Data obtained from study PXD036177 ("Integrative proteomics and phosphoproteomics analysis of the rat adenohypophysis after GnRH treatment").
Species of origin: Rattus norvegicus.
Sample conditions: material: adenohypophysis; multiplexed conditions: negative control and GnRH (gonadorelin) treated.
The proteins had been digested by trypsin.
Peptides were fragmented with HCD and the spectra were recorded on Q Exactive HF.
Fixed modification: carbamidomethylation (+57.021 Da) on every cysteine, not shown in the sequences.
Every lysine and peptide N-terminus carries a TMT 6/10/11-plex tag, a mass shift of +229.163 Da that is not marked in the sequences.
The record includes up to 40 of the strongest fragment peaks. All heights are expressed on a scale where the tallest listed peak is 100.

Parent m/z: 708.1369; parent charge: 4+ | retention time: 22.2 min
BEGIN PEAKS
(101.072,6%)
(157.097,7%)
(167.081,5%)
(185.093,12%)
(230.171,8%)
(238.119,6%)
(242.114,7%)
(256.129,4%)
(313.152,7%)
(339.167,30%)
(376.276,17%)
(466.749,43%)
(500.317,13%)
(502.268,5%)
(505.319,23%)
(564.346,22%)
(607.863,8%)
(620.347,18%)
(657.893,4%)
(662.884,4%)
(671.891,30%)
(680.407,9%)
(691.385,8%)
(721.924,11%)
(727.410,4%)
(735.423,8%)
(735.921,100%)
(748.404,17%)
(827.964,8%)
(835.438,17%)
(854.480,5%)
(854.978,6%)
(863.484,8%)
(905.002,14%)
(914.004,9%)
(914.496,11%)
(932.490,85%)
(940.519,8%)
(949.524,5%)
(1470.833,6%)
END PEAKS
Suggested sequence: DKTPVQSQQPSATAPSGADEK 99%
Precursor mass error: +2.1 ppm
Bonds covered: 15 of 20
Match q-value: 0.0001
Protein: 26S proteasome non-ATPase regulatory subunit 2 (Psmd2, Q4FZT9)
Assigned peaks: Imm-Q = 101.072, internal PS-28 = 157.097, internal PS-18 = 167.081, internal PS = 185.093, whole tag = 230.171, internal PSA-18 = 238.119, internal PSG = 242.114, internal PSA = 256.129, internal QPS = 313.152, y1 = 376.276, y7^2 = 466.749, b5^2 = 500.317, y8^2 = 502.268, y2 = 505.319, b6^2 = 564.346, b7^2 = 607.863, y3 = 620.347, b8-18^2 = 662.884, b8^2 = 671.891, y4 = 691.385, b9-17^2 = 727.410, b9^2 = 735.921, y5 = 748.404, b11^2 = 827.964, y6 = 835.438, b12-18^2 = 854.480, b12-18^2 isotope = 854.978, b12^2 = 863.484, b13-18^2 = 905.002, b13^2 = 914.004, y7 = 932.490, b14-18^2 = 940.519, b14^2 = 949.524, b9 = 1470.833